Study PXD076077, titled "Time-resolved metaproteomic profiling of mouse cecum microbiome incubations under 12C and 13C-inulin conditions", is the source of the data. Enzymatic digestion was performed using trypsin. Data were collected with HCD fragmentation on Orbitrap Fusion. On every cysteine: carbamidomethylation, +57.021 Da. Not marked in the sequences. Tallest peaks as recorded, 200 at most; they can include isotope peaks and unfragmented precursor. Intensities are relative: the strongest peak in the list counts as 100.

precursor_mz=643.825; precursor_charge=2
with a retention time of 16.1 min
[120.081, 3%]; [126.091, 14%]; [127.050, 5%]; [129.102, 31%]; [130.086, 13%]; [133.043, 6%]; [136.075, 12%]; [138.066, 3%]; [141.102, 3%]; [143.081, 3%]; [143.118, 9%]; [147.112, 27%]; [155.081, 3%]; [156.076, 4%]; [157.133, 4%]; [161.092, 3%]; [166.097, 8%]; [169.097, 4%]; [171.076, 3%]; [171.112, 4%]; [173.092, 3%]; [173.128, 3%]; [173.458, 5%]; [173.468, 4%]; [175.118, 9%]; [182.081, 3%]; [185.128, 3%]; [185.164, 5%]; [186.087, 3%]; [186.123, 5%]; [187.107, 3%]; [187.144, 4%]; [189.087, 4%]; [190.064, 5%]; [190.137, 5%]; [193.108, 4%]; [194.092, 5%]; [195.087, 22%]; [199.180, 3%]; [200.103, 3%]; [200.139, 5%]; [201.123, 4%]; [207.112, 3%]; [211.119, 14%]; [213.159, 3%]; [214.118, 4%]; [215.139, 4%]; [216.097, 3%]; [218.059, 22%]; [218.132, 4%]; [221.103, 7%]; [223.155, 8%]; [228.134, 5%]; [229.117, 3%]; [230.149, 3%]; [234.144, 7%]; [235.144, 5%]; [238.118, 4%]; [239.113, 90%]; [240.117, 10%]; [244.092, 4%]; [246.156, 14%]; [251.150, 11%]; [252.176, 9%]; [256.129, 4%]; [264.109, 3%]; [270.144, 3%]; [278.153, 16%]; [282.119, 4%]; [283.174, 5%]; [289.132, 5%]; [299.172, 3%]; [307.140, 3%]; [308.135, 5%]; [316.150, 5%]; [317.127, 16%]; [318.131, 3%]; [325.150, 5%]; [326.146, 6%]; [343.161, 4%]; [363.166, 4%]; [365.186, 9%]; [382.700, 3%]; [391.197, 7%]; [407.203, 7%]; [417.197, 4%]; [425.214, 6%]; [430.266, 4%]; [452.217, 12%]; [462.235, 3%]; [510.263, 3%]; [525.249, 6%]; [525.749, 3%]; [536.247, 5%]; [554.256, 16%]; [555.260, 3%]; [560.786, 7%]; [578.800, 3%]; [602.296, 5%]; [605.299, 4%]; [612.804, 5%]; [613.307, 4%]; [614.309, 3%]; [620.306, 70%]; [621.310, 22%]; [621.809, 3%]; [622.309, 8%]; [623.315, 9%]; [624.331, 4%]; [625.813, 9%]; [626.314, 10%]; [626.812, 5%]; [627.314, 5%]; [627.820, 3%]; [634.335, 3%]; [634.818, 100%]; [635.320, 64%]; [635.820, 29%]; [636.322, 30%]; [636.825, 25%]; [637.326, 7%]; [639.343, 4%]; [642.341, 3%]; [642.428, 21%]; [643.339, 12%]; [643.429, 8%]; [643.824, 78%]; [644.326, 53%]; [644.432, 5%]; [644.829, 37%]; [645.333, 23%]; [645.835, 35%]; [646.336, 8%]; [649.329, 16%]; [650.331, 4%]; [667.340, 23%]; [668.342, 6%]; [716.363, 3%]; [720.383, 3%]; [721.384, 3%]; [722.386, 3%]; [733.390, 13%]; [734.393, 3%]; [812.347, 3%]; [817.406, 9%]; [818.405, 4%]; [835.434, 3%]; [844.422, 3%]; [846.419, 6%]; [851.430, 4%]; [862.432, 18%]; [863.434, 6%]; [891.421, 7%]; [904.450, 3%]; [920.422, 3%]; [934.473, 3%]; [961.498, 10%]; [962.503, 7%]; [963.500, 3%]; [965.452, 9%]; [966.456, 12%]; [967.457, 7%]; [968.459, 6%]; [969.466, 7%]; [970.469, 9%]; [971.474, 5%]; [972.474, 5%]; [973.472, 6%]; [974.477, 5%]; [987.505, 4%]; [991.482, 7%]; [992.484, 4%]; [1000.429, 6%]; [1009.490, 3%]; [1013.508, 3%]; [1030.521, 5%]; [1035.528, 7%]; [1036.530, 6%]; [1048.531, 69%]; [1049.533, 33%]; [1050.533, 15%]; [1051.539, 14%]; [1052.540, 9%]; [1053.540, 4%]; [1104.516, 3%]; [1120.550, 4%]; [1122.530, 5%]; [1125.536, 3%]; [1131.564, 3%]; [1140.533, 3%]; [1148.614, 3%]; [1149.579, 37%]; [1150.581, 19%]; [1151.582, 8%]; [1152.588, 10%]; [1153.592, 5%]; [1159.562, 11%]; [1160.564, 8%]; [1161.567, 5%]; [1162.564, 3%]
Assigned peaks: 129.102 -> y1-H2O, 130.086 -> y1-NH3, 141.102 -> PA-CO internal, 147.112 -> y1, 161.092 -> TS-CO internal, 169.097 -> PA internal, 171.076 -> TS-H2O internal, 187.107 -> SV internal, 189.087 -> TS internal, 201.123 -> VE-CO internal, 211.119 -> a2, 221.103 -> b2-H2O, 229.117 -> VE internal, 238.118 -> PAS-H2O internal, 239.113 -> b2, 240.117 -> b2 13C, 256.129 -> PAS internal, 278.153 -> y2, 308.135 -> b3-H2O, 316.150 -> SVE internal, 326.146 -> b3, 343.161 -> PASS internal, 365.186 -> y3, 382.700 -> b7 2+, 407.203 -> b4-H2O, 417.197 -> TSVE internal, 425.214 -> b4, 452.217 -> y4, 536.247 -> b5-H2O, 554.256 -> b5, 555.260 -> b5 13C, 602.296 -> y6-H2O, 620.306 -> y6, 621.310 -> y6 13C, 622.309 -> y6 13C2, 634.818 -> precursor-H2O 2+, 635.320 -> precursor-H2O 2+ 13C, 635.820 -> precursor-H2O 2+ 13C2, 636.322 -> precursor-H2O 2+ 13C3, 639.343 -> a6, 643.824 -> precursor 2+, 644.326 -> precursor 2+ 13C, 644.829 -> precursor 2+ 13C2, 645.333 -> precursor 2+ 13C3, 649.329 -> b6-H2O, 650.331 -> b6-H2O 13C, 667.340 -> b6, 668.342 -> b6 13C, 716.363 -> y7-NH3, 733.390 -> y7, 734.393 -> y7 13C, 835.434 -> b8, 844.422 -> y8-H2O, 862.432 -> y8, 863.434 -> y8 13C, 904.450 -> b9-H2O, 961.498 -> y9, 962.503 -> y9 13C, 963.500 -> y9 13C2, 991.482 -> b10-H2O, 992.484 -> b10-H2O 13C, 1009.490 -> b10, 1030.521 -> y10-H2O, 1048.531 -> y10, 1049.533 -> y10 13C, 1050.533 -> y10 13C2, 1051.539 -> y10 13C3, 1122.530 -> b11-H2O, 1131.564 -> y11-H2O, 1140.533 -> b11, 1149.579 -> y11, 1150.581 -> y11 13C, 1151.582 -> y11 13C2, 1152.588 -> y11 13C3
First choice: HTSVEIPASSMK
Conf.: near certain
Modifications: none
Chemical formula: C54H91N15O19S
Cleavages seen: 11 of 11
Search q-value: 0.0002
Measured neutral mass: 1285.635 Da